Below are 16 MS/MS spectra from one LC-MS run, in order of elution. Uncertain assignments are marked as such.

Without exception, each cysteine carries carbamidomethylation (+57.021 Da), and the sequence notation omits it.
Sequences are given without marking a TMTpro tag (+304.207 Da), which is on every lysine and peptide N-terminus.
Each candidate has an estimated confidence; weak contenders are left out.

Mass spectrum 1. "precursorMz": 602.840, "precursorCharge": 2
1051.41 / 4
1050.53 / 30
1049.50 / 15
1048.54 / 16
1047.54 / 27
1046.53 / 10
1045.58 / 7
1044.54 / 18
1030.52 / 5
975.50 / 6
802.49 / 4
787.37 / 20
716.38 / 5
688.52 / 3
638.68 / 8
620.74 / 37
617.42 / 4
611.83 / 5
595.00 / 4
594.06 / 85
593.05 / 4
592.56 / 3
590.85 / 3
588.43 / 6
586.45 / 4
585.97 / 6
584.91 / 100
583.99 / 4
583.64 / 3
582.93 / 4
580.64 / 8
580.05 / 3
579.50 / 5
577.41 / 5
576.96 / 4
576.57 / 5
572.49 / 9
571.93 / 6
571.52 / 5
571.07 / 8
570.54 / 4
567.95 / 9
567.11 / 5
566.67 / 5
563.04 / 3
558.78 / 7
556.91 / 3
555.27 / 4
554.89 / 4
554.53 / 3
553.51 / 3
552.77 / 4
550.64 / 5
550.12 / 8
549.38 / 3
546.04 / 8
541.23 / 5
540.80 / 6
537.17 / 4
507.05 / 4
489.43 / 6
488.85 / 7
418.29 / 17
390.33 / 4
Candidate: IAQANGGNR - 99%
Calculated monoisotopic mass: 1203.6645 Da; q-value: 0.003; Organism: Streptomyces formicae; Cleavage: one end was not made by the enzyme
Fragment ions: a1 at 390.33, b1 at 418.29, b2 at 489.43, precursor-H2O(2+) at 594.06, b3 at 617.42, b4 at 688.52, y7 at 716.38, y8 at 787.37, b5 at 802.49, b8 at 1030.52

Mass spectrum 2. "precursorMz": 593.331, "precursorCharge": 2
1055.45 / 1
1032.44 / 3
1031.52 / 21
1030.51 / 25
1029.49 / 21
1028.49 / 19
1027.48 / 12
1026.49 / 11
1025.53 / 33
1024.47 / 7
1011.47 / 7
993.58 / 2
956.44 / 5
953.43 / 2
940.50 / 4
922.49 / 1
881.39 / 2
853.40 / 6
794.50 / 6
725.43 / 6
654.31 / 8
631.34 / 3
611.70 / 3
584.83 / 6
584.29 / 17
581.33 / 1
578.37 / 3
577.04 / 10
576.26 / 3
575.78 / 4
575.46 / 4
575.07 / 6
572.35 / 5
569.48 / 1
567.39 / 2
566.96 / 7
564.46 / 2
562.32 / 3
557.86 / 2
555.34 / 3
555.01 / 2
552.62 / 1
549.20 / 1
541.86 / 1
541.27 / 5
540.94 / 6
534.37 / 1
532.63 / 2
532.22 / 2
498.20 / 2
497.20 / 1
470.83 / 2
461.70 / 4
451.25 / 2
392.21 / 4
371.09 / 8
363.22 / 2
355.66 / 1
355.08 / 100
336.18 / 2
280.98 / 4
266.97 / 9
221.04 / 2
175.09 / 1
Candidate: SYVAQSAR - 90%
Calculated monoisotopic mass: 1184.6474 Da; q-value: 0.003; Cleavage: one end was not made by the enzyme
Fragment ions: y1 at 175.09, y5(2+) at 266.97, b1 at 392.21, b2 at 555.34, precursor-H2O(2+) at 584.29, y6 at 631.34, b3 at 654.31, b4 at 725.43, y7 at 794.50, b5 at 853.40, b6 at 940.50, b7-H2O at 993.58, b7 at 1011.47

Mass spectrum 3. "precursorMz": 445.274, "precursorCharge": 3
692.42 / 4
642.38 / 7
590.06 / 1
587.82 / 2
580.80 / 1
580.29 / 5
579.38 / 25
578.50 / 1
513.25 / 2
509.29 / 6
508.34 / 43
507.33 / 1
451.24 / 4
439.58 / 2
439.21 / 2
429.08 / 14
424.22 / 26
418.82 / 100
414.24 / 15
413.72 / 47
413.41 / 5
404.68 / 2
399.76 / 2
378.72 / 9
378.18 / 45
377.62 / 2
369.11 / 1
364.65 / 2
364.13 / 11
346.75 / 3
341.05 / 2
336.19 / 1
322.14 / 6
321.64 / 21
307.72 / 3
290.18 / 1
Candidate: HAEIAGK - 99%
Calculated monoisotopic mass: 1332.8011 Da; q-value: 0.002; Organism: Streptomyces formicae; Cleavage: one end was not made by the enzyme
Fragment ions: b3(2+) at 321.64, y4(2+) at 346.75, b4(2+) at 378.18, b5(2+) at 413.72, y1 at 451.24, y2 at 508.34, y2 M+1 at 509.29, y3 at 579.38, y3 M+1 at 580.29, b3 at 642.38, y4 at 692.42

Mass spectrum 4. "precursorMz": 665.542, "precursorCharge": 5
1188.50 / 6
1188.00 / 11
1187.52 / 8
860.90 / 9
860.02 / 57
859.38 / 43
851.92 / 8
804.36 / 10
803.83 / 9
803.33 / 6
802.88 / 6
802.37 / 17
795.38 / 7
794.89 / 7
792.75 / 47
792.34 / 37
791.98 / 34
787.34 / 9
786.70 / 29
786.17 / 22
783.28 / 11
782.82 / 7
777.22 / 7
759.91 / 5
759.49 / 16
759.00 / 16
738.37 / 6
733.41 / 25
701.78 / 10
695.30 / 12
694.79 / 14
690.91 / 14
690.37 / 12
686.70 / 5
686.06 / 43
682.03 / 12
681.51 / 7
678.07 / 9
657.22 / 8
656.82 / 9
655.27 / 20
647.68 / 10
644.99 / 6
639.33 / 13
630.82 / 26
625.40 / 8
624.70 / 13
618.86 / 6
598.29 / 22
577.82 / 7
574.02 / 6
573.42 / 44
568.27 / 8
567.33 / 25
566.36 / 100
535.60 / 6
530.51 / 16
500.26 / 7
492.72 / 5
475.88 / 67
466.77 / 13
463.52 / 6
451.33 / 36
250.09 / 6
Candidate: KCEQYASQNPGCAN(+0.98)GVPTSVDK - 45%; or KCEQYASQN(+0.98)PGCANGVPTSVDK - 10%
The fragments leave the site open.
Fragment ions for the first candidate: y1 at 451.33, y6(2+) at 475.88, y2 at 566.36, y2 M+1 at 567.33, b4(2+) at 577.82, b6(2+) at 694.79, b7(2+) at 738.37, y13-H2O(2+) at 794.89, b8(2+) at 802.37, y13(2+) at 804.36, y14-H2O(2+) at 851.92, b9(2+) at 859.38, b16(2+) at 1188.00

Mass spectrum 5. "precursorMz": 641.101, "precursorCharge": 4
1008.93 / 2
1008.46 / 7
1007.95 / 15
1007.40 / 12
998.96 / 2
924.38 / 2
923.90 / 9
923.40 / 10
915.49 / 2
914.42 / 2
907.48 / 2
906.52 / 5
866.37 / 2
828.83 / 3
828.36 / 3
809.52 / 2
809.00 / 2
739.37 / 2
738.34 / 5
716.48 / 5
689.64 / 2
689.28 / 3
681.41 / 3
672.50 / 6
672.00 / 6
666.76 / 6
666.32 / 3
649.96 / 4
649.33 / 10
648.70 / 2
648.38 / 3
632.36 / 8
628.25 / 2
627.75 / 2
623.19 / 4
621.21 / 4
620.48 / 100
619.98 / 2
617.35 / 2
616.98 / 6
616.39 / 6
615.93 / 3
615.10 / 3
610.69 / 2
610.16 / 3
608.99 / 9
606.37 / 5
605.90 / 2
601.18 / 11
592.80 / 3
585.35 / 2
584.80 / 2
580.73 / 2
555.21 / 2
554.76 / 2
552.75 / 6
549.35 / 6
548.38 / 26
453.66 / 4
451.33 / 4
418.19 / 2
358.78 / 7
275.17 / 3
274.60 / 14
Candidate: DNFGPAN(+0.98)YKNDPAPK - 85%; or DNFGPANYKN(+0.98)DPAPK - 10%
The fragments leave the site open.
Calculated monoisotopic mass: 2560.3743 Da; Organism: Streptomyces formicae
Fragment ions for the first candidate: y2(2+) at 274.60, y1 at 451.33, y2 at 548.38, y2 M+1 at 549.35, y11(3+) at 608.99, b3 at 681.41, y4 at 716.48, b4 at 738.34, b4 M+1 at 739.37, b9(2+) at 809.00, b6 at 906.52, b6 M+1 at 907.48, b11(2+) at 923.40, b13(2+) at 1007.95

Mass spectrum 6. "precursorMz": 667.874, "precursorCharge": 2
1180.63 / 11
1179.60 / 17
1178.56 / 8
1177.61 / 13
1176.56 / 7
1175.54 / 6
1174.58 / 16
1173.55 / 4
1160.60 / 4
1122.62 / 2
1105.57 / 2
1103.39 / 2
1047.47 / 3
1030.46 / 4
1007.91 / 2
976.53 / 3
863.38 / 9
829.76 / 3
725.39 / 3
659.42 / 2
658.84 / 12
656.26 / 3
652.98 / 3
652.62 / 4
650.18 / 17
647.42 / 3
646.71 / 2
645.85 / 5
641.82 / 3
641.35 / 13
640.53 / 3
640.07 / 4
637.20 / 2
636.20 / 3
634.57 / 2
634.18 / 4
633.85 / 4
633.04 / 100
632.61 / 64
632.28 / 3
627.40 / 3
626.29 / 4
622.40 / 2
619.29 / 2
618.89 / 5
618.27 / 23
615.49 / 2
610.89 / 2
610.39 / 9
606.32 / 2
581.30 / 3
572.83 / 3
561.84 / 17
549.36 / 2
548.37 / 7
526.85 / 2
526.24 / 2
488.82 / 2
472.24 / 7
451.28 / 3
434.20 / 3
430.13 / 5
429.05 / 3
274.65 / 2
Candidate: PATCELALR - 60%
Fragment ions: y4 at 472.24, precursor-H2O(2+) at 658.84, b5 at 863.38, b6 at 976.53, b7 at 1047.47, b8 at 1160.60

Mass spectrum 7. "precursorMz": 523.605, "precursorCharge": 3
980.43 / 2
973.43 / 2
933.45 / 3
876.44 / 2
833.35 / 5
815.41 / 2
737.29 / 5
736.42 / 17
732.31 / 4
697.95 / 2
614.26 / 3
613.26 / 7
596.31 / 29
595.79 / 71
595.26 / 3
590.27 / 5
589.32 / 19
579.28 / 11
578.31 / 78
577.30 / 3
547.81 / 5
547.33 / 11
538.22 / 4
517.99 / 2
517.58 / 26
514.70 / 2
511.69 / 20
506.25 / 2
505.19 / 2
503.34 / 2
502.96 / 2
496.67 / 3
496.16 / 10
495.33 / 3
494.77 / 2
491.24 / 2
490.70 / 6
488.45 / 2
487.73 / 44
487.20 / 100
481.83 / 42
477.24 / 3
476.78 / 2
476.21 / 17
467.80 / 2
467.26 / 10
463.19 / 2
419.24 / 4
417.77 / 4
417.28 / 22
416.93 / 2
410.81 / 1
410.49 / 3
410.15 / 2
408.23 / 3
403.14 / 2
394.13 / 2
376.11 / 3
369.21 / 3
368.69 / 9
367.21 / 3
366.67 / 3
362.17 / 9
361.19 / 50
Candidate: GTDPGTFIDWR - 99%
Calculated monoisotopic mass: 1567.7955 Da; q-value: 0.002; Organism: Streptomyces formicae; Cleavage: one end was not made by the enzyme
Fragment ions: y2 at 361.19, b5(2+) at 366.67, y5(2+) at 368.69, b6(2+) at 417.28, y6(2+) at 419.24, b2 at 463.19, y3 at 476.21, b7-H2O(2+) at 481.83, y8-H2O(2+) at 487.20, y8(2+) at 496.16, precursor-H2O(3+) at 517.58, b8(2+) at 547.33, b3 at 578.31, b3 M+1 at 579.28, y4 at 589.32, y4 M+1 at 590.27, b10(2+) at 697.95, b5 at 732.31, y5 at 736.42, y5 M+1 at 737.29, b6-H2O at 815.41, b6 at 833.35, y7-H2O at 876.44

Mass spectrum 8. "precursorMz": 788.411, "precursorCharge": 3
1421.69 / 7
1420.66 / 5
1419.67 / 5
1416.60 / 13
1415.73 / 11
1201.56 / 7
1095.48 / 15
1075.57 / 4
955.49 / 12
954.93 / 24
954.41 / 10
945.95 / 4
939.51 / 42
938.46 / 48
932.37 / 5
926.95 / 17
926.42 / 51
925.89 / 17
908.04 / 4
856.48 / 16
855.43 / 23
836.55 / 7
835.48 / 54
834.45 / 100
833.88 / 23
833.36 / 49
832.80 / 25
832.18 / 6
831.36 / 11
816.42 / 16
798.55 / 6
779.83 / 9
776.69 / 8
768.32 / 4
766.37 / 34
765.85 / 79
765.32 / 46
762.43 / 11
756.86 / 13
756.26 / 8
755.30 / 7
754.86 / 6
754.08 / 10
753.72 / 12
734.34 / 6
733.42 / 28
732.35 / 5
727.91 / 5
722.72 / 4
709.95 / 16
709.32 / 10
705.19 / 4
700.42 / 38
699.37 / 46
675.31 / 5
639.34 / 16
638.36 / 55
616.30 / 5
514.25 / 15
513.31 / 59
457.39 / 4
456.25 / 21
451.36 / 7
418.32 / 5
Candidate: ISDITPGTCCVGVWGPLAR - 99%
Calculated monoisotopic mass: 2362.2098 Da; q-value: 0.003; Organism: Streptomyces formicae; Cleavage: one end was not made by the enzyme
Fragment ions: b1 at 418.32, y4 at 456.25, y4 M+1 at 457.39, y5 at 513.31, y5 M+1 at 514.25, b9-H2O(2+) at 616.30, y6 at 699.37, b4 at 733.42, b4 M+1 at 734.34, y14-NH3(2+) or y14-H2O(2+) at 756.86, y14(2+) at 765.85, y7 at 798.55, b13(2+) at 833.36, b5 at 834.45, b5 M+1 at 835.48, y8 at 855.43, y8 M+1 at 856.48, b14(2+) at 926.42, b15(2+) at 954.93, b18(2+) at 1095.48

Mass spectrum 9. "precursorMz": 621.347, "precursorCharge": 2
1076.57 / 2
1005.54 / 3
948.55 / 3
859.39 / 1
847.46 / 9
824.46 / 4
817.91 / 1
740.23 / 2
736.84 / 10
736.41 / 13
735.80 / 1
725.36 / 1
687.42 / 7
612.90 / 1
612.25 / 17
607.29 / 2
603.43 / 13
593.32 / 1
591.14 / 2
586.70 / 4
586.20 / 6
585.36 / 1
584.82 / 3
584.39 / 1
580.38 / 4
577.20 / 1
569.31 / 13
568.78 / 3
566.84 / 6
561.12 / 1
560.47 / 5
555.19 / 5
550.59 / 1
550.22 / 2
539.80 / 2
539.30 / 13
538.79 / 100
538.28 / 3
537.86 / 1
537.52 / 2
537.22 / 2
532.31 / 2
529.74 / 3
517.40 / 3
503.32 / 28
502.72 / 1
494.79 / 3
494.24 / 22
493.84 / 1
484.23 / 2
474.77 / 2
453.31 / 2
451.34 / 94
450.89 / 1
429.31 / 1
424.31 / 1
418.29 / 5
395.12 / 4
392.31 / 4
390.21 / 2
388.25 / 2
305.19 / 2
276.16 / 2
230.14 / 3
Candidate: IVGLCTGAF - 90%
Calculated monoisotopic mass: 1240.6810 Da; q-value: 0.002; Cleavage: one end was not made by the enzyme
Fragment ions: y4 at 395.12, b1 at 418.29, b2 at 517.40, y5 at 555.19, precursor-H2O(2+) at 612.25, b4 at 687.42, y8 at 824.46, b5 at 847.46, b6 at 948.55, b7 at 1005.54, b8 at 1076.57

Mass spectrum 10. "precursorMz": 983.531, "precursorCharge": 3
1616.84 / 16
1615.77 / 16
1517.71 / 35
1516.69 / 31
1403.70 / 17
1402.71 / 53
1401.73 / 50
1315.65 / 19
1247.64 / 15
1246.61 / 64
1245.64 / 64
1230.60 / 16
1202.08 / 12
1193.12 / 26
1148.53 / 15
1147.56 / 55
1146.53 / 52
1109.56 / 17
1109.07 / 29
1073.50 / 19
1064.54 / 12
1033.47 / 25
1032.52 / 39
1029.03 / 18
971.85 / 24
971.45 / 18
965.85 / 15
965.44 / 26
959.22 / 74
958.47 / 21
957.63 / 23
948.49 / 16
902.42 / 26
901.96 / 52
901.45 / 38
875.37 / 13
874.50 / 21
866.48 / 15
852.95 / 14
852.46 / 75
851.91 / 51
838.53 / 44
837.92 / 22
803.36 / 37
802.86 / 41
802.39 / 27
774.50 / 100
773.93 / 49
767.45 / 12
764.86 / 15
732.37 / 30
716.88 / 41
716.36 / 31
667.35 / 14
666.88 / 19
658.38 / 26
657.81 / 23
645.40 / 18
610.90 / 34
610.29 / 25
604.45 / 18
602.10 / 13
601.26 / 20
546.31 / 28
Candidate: SLVYVDHTLVDGVVN(+0.98)GTAASVGGLSGR - 80%; or SLVYVDHTLVDGVVNGTAASVGGLSGR as its M+1 isotope - 10%
The 1 Da shift has two readings: isotope or deamidation.
Organism: Streptomyces formicae
Fragment ions for the first candidate: y6 at 546.31, b3 at 604.45, b8(2+) at 610.29, y7 at 645.40, b9(2+) at 666.88, b10(2+) at 716.88, y8 at 732.37, b4 at 767.45, b11(2+) at 773.93, b12(2+) at 802.39, y9 at 803.36, b13(2+) at 852.46, b5 at 866.48, y10 at 874.50, y10 M+1 at 875.37, b14(2+) at 901.96, b15(2+) at 959.22, b17-H2O(2+) at 1029.03, y12 at 1032.52, y12 M+1 at 1033.47, b18-H2O(2+) at 1064.54, b18(2+) at 1073.50, b19(2+) at 1109.07, y13 at 1147.56, y13 M+1 at 1148.53, b21-H2O(2+) at 1193.12, b21(2+) at 1202.08, b22(2+) at 1230.60, y14 at 1246.61, y14 M+1 at 1247.64, b24(2+) at 1315.65, y16 at 1402.71, y16 M+1 at 1403.70, y17 at 1517.71

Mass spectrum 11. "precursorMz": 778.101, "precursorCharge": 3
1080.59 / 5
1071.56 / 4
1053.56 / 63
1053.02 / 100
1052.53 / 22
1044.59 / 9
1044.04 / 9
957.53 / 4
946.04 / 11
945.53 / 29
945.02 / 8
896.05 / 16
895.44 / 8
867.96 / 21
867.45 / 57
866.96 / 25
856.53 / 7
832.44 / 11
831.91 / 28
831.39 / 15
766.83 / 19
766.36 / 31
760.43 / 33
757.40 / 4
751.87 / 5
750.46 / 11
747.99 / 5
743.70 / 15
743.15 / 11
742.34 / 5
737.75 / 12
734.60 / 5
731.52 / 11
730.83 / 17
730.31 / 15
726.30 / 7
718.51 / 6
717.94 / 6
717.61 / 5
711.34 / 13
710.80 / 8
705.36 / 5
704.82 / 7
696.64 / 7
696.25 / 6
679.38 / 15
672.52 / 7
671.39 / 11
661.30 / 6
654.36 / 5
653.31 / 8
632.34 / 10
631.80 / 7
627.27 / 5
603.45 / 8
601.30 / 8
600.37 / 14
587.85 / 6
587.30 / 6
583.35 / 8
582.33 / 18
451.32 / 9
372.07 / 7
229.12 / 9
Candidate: LNAPGVTSFAGTGALAGVNTPL - 90%
Calculated monoisotopic mass: 2331.2759 Da; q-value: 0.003; Organism: Streptomyces formicae; Cleavage: one end was not made by the enzyme
Fragment ions: y2 at 229.12, y6-H2O at 582.33, y6-H2O M+1 at 583.35, y6 at 600.37, b3 at 603.45, y7-H2O at 653.31, y7 at 671.39, b12(2+) at 711.34, b5 at 757.40, b14-H2O(2+) or y8-H2O at 766.36, b15(2+) at 831.91, b6 at 856.53, b16(2+) at 867.45, b17(2+) or y10-NH3 at 895.44, b18(2+) at 945.53, b7 at 957.53, b8 at 1044.59, b20(2+) at 1053.02, y12-NH3 at 1053.56

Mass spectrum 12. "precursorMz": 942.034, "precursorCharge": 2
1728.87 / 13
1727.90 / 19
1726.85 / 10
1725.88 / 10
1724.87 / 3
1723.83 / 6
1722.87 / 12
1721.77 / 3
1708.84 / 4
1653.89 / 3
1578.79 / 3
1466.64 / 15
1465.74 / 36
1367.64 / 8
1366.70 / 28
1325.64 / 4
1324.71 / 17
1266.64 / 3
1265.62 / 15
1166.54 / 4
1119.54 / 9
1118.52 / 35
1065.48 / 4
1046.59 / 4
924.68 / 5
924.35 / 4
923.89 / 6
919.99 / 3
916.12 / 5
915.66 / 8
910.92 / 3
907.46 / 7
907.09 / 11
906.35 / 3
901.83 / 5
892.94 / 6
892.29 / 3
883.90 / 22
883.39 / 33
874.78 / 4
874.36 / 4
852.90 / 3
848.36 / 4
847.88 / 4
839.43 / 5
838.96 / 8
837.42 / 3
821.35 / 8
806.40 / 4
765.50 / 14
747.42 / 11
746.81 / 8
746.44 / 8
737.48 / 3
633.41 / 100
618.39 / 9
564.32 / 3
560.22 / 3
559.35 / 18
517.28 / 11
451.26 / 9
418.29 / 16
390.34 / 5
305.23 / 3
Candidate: IVTFPLAYDALAER - 99%
Calculated monoisotopic mass: 1882.0525 Da; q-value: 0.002; Organism: Streptomyces formicae; Cleavage: one end was not made by the enzyme
Fragment ions: a1 at 390.34, b1 at 418.29, b2 at 517.28, y5 at 559.35, y5 M+1 at 560.22, b3 at 618.39, y11(2+) at 633.41, a4 at 737.48, b4-H2O at 747.42, b4 at 765.50, y7 at 837.42, b7 at 1046.59, y10 at 1118.52, y10 M+1 at 1119.54, y11 at 1265.62, y11 M+1 at 1266.64, b9 at 1324.71, b9 M+1 at 1325.64, y12 at 1366.70, y12 M+1 at 1367.64, y13 at 1465.74, y13 M+1 at 1466.64, b13 at 1708.84

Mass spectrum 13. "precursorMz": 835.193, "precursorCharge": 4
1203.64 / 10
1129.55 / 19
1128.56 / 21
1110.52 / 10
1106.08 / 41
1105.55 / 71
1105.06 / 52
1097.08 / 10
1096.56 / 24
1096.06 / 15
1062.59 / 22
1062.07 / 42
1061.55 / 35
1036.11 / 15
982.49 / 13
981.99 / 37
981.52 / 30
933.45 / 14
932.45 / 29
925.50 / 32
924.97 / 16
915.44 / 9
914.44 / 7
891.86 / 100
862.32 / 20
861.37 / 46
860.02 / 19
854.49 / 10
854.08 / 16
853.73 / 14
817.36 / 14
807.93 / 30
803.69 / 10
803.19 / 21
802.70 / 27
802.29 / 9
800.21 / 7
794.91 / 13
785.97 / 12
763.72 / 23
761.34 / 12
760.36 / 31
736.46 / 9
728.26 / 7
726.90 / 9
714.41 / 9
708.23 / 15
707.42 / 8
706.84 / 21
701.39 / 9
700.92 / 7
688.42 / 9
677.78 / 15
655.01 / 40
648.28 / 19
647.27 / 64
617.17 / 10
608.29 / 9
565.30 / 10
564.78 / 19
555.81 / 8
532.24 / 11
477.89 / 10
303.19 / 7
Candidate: VGLPLVAVATNLSHDGLCSPVATLDNDAGR as its M+1 isotope - 85%
Calculated monoisotopic mass: 3335.7468 Da; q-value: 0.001; Organism: Streptomyces formicae
Fragment ions: y3 at 303.19, y5 at 532.24, y11(2+) at 564.78, y12(2+) at 608.29, y6 at 647.27, y6 M+1 at 648.28, y13(2+) at 688.42, y7 at 760.36, y7 M+1 at 761.34, y8 at 861.37, y8 M+1 at 862.32, y9-H2O at 914.44, y9-NH3 at 915.44, b16(2+) at 925.50, y9 at 932.45, y9 M+1 at 933.45, b17(2+) at 981.99, b18(2+) at 1062.07, b19-H2O(2+) at 1096.06, b19(2+) at 1105.55, y11-H2O at 1110.52, y11 at 1128.56, b21(2+) at 1203.64

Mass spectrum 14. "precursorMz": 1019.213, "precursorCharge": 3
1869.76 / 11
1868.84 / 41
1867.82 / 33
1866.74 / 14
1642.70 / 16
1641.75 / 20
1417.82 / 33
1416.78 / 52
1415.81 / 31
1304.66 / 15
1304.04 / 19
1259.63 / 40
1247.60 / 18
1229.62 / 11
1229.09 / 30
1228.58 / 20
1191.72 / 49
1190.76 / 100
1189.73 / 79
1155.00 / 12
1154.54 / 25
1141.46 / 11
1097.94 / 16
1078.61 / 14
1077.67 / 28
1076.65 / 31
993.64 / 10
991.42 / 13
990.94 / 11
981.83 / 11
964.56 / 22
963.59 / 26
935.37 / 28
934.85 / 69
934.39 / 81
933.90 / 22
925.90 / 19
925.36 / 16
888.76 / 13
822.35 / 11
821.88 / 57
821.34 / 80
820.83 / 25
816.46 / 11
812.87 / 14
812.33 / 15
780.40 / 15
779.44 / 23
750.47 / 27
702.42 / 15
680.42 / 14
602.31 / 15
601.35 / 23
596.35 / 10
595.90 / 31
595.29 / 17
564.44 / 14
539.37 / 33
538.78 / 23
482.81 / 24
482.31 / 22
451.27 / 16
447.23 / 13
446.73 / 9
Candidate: LFDVLALLPEPPAGSGTDAANTPTEVR - 90%
Calculated monoisotopic mass: 3054.6198 Da; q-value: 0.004; Organism: Streptomyces formicae; Cleavage: one end was not made by the enzyme
Fragment ions: b5(2+) at 446.73, b6(2+) at 482.31, b7(2+) at 538.78, y5 at 601.35, b3 at 680.42, y6 at 702.42, b4 at 779.44, b4 M+1 at 780.40, y7 at 816.46, y17(2+) at 821.34, y19(2+) at 934.39, b6 at 963.59, y20(2+) at 990.94, b7 at 1076.65, b8 at 1189.73, b22(2+) at 1228.58, b10 at 1415.81, y19 at 1866.74

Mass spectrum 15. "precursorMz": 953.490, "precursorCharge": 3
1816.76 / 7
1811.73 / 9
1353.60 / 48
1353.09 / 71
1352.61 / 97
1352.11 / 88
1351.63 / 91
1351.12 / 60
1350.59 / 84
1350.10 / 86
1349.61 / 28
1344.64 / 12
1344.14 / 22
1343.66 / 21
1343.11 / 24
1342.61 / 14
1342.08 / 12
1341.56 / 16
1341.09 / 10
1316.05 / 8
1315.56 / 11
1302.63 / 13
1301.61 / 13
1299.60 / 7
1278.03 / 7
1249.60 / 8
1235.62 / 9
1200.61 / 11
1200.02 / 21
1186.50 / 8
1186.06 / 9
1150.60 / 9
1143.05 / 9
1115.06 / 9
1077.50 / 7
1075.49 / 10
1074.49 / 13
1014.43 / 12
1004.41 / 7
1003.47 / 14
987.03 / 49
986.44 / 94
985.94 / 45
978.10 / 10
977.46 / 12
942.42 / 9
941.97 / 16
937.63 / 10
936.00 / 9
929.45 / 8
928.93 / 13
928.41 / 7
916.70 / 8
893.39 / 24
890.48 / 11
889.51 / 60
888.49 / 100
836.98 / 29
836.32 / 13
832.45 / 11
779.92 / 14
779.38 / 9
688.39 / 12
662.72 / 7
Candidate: unidentified

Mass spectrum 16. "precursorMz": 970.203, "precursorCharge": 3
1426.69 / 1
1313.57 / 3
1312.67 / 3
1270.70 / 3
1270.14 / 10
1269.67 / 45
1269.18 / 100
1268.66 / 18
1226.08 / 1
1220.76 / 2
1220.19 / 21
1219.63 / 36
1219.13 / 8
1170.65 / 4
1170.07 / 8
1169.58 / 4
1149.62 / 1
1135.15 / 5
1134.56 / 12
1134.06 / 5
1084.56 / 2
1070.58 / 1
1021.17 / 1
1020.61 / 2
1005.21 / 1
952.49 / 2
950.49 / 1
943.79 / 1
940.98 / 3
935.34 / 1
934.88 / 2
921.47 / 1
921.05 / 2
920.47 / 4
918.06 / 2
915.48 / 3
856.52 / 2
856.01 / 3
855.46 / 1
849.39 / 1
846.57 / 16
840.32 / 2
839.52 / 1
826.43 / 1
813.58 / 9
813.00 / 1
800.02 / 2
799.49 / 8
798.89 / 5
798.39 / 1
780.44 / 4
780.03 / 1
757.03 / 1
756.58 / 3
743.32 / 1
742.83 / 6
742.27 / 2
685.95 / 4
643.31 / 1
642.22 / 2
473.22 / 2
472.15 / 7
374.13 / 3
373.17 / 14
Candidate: RPQNSVELAALILEEAEVAVVPGEA - 90%
Calculated monoisotopic mass: 2907.5878 Da; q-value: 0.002; Organism: Streptomyces formicae; Cleavage: one end was not made by the enzyme
Fragment ions: y4 at 373.17, y4 M+1 at 374.13, y5 at 472.15, y5 M+1 at 473.22, y7 at 642.22, b10(2+) at 685.95, b11(2+) at 742.27, b12(2+) at 798.89, b13-H2O(2+) at 846.57, b18(2+) at 1134.56, b19(2+) at 1169.58, b20(2+) at 1219.63, b21(2+) at 1269.18, y13 at 1312.67, y13 M+1 at 1313.57

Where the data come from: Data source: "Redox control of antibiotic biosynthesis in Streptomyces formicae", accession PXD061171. The sample is from Streptomyces formicae. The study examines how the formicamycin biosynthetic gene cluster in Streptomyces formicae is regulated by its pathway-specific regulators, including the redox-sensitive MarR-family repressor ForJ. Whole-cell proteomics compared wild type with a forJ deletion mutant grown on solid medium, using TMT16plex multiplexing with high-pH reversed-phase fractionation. Proteins were cut into peptides with trypsin. Data were collected with CID fragmentation on Orbitrap Eclipse. Fragment tolerance: 0.5 m/z.